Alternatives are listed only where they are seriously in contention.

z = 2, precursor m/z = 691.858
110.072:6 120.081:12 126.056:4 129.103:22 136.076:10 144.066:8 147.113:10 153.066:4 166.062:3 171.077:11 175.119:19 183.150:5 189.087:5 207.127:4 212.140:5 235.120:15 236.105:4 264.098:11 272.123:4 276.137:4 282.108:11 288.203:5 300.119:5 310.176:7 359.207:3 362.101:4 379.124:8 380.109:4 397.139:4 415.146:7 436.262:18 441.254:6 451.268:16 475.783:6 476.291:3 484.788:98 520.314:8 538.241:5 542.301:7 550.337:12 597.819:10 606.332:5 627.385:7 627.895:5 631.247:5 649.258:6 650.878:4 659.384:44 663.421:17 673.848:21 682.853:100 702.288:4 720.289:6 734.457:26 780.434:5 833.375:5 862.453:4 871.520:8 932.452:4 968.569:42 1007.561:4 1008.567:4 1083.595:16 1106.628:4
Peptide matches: {"(ac)-EQDPHALVYIR": 0.80}
Precursor neutral mass: 1381.701 Da
Peak labels: 110.07 imm(H) | 136.08 imm(Y) | 144.07 a(1) | 175.12 y(1) | 235.12 int PH | 272.12 a(2) | 282.11 b(2)-H2O | 288.20 y(2) | 300.12 b(2) | 397.14 b(3)-H2O | 415.15 b(3) | 436.26 y(7)++ | 451.27 y(3) | 484.79 y(8)++ | 542.30 y(9)++ | 550.34 y(4) | 597.82 y(10)-NH3++ | 606.33 y(10)++ | 631.25 b(5)-H2O | 649.26 b(5) | 663.42 y(5) | 682.85 prec-H2O++ | 702.29 b(6)-H2O | 720.29 b(6) | 734.46 y(6) | 833.38 b(7) | 871.52 y(7) | 932.45 b(8) | 968.57 y(8) | 1083.60 y(9)

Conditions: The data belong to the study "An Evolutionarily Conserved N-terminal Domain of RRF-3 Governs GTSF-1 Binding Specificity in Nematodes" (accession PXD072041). The study covers Caenorhabditis briggsae and Pristionchus pacificus. The sample: material: whole animals (gravid adults); genotype: wild type; treatment: IgG control (rabbit IgG); time: adult; extract: immunoprecipitation. enzyme=trypsin. The fragmentation method was HCD, and the measurements were made on Q Exactive Plus.